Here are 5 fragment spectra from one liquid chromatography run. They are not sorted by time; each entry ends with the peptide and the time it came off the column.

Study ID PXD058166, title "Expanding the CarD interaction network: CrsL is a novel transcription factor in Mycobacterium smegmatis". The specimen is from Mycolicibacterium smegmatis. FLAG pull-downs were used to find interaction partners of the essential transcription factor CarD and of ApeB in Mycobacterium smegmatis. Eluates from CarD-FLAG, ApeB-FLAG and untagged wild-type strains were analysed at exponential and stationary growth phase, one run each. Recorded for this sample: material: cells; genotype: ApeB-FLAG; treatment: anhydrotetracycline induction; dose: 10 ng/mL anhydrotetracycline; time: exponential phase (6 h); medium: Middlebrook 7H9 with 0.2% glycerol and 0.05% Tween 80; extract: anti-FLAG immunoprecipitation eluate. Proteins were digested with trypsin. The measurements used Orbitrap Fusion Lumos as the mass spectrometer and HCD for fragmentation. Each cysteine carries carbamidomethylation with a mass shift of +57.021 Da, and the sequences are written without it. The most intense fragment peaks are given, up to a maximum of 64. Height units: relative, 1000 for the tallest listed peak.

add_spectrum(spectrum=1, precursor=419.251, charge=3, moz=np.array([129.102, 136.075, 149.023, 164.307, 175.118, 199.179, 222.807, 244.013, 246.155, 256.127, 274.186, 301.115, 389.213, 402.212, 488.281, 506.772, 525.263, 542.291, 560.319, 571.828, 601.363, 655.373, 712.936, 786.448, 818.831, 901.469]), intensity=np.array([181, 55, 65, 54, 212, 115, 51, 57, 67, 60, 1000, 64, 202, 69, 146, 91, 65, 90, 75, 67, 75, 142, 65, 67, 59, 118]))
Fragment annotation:
  175.12 y1
  199.18 a2
  274.19 y2
  301.12 internal DGQ
  389.21 y3
  488.28 y4
  506.77 y9-NH3^2
  571.83 y10^2
  601.36 y5
  655.37 b6
  786.45 y7
  901.47 y8
Possible identities:
1. LLKDGQIVDVR	99%
Elution time: 26.4 minutes

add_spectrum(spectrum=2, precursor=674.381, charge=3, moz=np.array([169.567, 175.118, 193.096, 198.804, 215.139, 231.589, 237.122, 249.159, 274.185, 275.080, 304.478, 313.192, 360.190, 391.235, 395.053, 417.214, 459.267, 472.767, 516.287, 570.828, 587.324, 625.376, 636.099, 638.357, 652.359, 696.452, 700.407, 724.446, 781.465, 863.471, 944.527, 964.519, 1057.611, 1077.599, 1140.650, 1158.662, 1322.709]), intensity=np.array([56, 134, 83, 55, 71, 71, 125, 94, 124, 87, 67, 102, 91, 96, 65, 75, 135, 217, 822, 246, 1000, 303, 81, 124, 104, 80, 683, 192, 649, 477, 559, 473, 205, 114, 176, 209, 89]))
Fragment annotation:
  175.12 y1
  215.14 internal LT
  249.16 b5^2
  274.19 y2
  313.19 b7^2
  391.24 b9^2
  459.27 y4
  472.77 b10^2
  516.29 y5
  570.83 b12-H2O^2
  587.32 y6
  625.38 b7
  652.36 b13-H2O^2
  696.45 a8
  700.41 y7
  724.45 b8
  781.47 b9
  863.47 y8
  944.53 b10
  964.52 y9
  1057.61 b11
  1077.60 y10
  1140.65 b12-H2O
  1158.66 b12
Possible identities:
1. RIGAVGAVGYLTYLAGNAVR	99%
Elution time: 58.5 minutes

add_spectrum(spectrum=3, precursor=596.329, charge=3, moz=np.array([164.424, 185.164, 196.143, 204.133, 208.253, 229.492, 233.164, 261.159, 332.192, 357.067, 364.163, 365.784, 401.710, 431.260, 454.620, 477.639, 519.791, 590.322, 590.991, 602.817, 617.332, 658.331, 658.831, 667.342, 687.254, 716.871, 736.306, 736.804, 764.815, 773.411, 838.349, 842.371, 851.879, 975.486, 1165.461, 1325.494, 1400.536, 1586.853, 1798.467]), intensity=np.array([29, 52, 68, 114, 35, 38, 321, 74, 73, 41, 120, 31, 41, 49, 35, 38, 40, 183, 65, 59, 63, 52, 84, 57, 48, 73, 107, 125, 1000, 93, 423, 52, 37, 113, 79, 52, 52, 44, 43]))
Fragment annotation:
  204.13 y2
  332.19 y4
  431.26 y5
  590.32 precursor-H2O^3
  602.82 y12^2
  617.33 y6
  658.33 y13-H2O^2
  658.83 y13-NH3^2
  667.34 y13^2
  716.87 y14^2
  773.41 y15^2
  975.49 y10
Possible identities:
1. QLLVETKGTEAWVGAGK	99%
Elution time: 36.3 minutes

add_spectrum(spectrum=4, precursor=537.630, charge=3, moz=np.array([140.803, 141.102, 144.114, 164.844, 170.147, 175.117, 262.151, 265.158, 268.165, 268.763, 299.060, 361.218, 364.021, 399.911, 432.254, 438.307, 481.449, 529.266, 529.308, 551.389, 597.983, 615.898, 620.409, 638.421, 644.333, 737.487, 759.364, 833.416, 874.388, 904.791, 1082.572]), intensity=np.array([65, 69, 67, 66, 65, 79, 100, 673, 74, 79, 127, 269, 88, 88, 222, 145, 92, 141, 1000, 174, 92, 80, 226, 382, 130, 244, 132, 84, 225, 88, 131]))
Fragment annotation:
  175.12 y1
  262.15 y2
  265.16 y5^2
  268.17 internal PAV
  361.22 y3
  432.25 y4
  438.31 b4
  529.31 y5
  551.39 b5
  620.41 b6-H2O
  638.42 b6
  644.33 y6
  737.49 b7
  759.36 y7
  874.39 y8
  1082.57 b10
Possible identities:
1. KPVILSVDDDPAVSR	99%
Elution time: 31.5 minutes

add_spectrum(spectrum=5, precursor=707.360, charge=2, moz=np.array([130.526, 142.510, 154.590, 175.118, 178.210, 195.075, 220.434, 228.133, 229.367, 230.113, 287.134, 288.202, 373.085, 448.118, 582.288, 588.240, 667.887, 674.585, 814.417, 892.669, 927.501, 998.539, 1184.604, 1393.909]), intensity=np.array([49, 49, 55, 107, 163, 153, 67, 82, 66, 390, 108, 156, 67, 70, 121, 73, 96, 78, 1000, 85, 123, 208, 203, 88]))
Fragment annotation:
  175.12 y1
  230.11 b2
  287.13 b3
  288.20 y2
  582.29 b6-H2O
  814.42 y6
  927.50 y7
  998.54 y8
  1184.60 y10
Possible identities:
1. TQGEALPWQDLR	99%
Elution time: 45.9 minutes